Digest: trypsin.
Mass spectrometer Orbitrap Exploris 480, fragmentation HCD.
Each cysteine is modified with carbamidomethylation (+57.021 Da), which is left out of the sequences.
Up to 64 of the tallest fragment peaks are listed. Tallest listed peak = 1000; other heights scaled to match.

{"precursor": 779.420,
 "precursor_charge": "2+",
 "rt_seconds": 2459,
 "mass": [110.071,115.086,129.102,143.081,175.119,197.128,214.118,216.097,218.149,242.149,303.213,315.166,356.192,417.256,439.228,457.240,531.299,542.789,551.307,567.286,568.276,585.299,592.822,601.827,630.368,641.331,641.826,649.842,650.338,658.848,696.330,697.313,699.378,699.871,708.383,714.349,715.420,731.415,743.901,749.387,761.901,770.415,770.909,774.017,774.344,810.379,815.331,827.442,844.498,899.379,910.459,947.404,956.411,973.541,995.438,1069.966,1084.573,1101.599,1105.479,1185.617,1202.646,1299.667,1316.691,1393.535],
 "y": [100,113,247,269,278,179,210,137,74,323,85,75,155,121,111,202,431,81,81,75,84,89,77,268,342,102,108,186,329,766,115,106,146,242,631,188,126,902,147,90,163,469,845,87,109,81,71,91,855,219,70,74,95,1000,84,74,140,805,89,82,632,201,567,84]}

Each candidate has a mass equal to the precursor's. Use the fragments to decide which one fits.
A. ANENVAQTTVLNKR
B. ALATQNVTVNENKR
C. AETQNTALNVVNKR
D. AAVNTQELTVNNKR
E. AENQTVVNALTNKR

AAVNTQELTVNNKR, listed as D. b and y ions matched to peaks: 4 for A, 4 for B, 4 for C, 21 for D and 4 for E.

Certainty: 99%
Fragment assignments: 115.086 (a2), 143.081 (b2), 175.119 (y1), 214.118 (internal VN), 216.097 (internal NT), 242.149 (b3), 303.213 (y2), 315.166 (internal VNT), 356.192 (b4), 417.256 (y3), 439.228 (b5-H2O), 457.240 (b5), 531.299 (y4), 542.789 (y9-NH3 2+), 551.307 (y9 2+), 567.286 (b6-H2O), 568.276 (b6-NH3), 585.299 (b6), 592.822 (y10-H2O 2+), 601.827 (y10 2+), 630.368 (y5), 649.842 (y11-H2O 2+), 650.338 (y11-NH3 2+), 658.848 (y11 2+), 696.330 (b7-H2O), 697.313 (b7-NH3), 699.378 (y12-H2O 2+), 699.871 (y12-NH3 2+), 708.383 (y12 2+), 731.415 (y6), 743.901 (y13 2+), 770.415 (p-H2O 2+), 770.909 (p-NH3 2+), 844.498 (y7), 910.459 (b9-H2O), 973.541 (y8), 1084.573 (y9-NH3), 1101.599 (y9), 1185.617 (y10-NH3), 1202.646 (y10), 1299.667 (y11-NH3), 1316.691 (y11)